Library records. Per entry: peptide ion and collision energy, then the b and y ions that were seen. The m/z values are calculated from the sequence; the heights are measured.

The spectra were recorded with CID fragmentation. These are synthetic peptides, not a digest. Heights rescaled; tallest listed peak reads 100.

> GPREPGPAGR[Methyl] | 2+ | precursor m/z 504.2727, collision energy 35
-----
155.081 | 1 (b(2))
189.135 | 10 (y(1))
269.143 | 3 (b(5)²⁺)
311.183 | 16 (b(3))
346.180 | 4 (b(7)²⁺)
381.698 | 6 (b(8)²⁺)
410.209 | 4 (b(9)²⁺)
414.246 | 6 (y(4))
427.236 | 20 (y(8)²⁺)
440.225 | 38 (b(4))
471.267 | 33 (y(5))
475.762 | 12 (y(9)²⁺)
537.278 | 2 (b(5))
568.320 | 100 (y(6))
594.299 | 7 (b(6))
691.352 | 1 (b(7))
697.363 | 20 (y(7))
762.389 | 11 (b(8))
819.411 | 23 (b(9))
-----

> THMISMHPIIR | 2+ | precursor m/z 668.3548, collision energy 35
-----
239.114 | 32 (b(2))
288.203 | 3 (y(2))
370.154 | 60 (b(3))
383.723 | 1 (y(6)²⁺)
401.287 | 2 (y(3))
427.239 | 2 (y(7)²⁺)
483.238 | 25 (b(4))
498.340 | 60 (y(4))
549.302 | 33 (y(9)²⁺)
570.270 | 13 (b(5))
581.299 | 3 (b(10)²⁺)
617.831 | 28 (y(10)²⁺)
635.399 | 51 (y(5))
701.311 | 14 (b(6))
766.439 | 26 (y(6))
838.370 | 36 (b(7))
853.471 | 100 (y(7))
966.555 | 79 (y(8))
1048.507 | 5 (b(9))
1097.596 | 98 (y(9))
1161.591 | 13 (b(10))
-----

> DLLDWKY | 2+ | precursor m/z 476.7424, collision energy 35
-----
182.081 | 23 (y(1))
229.118 | 46 (b(2))
310.176 | 10 (y(2))
342.202 | 10 (b(3))
362.687 | 9 (y(5)²⁺)
386.205 | 7 (b(6)²⁺)
457.229 | 24 (b(4))
496.255 | 38 (y(3))
611.282 | 41 (y(4))
643.309 | 14 (b(5))
724.366 | 100 (y(5))
771.404 | 23 (b(6))
-----

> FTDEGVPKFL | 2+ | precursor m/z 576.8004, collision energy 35
-----
249.123 | 6 (b(2))
279.170 | 5 (y(2))
302.197 | 1 (y(5)²⁺)
364.150 | 4 (b(3))
407.265 | 4 (y(3))
493.193 | 7 (b(4))
503.266 | 2 (y(9)²⁺)
504.318 | 100 (y(4))
511.253 | 8 (b(9)²⁺)
550.214 | 3 (b(5))
603.386 | 6 (y(5))
649.283 | 36 (b(6))
660.408 | 16 (y(6))
746.336 | 2 (b(7))
789.451 | 5 (y(7))
874.430 | 4 (b(8))
904.477 | 17 (y(8))
1005.525 | 2 (y(9))
1021.499 | 2 (b(9))
-----

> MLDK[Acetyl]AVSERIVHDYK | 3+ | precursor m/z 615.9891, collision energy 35
-----
245.132 | 4 (b(2))
310.176 | 15 (y(2))
360.159 | 2 (b(3))
425.203 | 1 (y(3))
465.761 | 1 (y(7)²⁺)
530.264 | 3 (b(4))
536.776 | 2 (b(9)²⁺)
562.262 | 2 (y(4))
573.799 | 11 (y(9)²⁺)
593.318 | 1 (b(10)²⁺)
601.301 | 3 (b(5))
623.333 | 2 (y(10)²⁺)
658.852 | 13 (y(11)²⁺)
661.330 | 1 (y(5))
700.370 | 3 (b(6))
711.382 | 2 (b(12)²⁺)
743.904 | 11 (y(12)²⁺)
768.896 | 47 (b(13)²⁺)
787.402 | 1 (b(7))
801.418 | 100 (y(13)²⁺)
850.427 | 3 (b(14)²⁺)
857.960 | 29 (y(14)²⁺)
1284.698 | 1 (b(11))
-----

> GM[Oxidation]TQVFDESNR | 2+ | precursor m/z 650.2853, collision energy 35
-----
205.064 | 5 (b(2))
289.162 | 4 (y(2))
306.112 | 6 (b(3))
376.194 | 18 (y(3))
384.170 | 3 (y(6)²⁺)
434.170 | 13 (b(4))
497.733 | 13 (y(8)²⁺)
505.237 | 24 (y(4))
533.239 | 47 (b(5))
548.257 | 22 (y(9)²⁺)
620.263 | 42 (y(5))
621.775 | 13 (y(10)²⁺)
680.307 | 18 (b(6))
767.332 | 100 (y(6))
795.334 | 10 (b(7))
866.400 | 43 (y(7))
924.377 | 12 (b(8))
994.459 | 18 (y(8))
1011.409 | 4 (b(9))
1095.506 | 35 (y(9))
1125.452 | 4 (b(10))
-----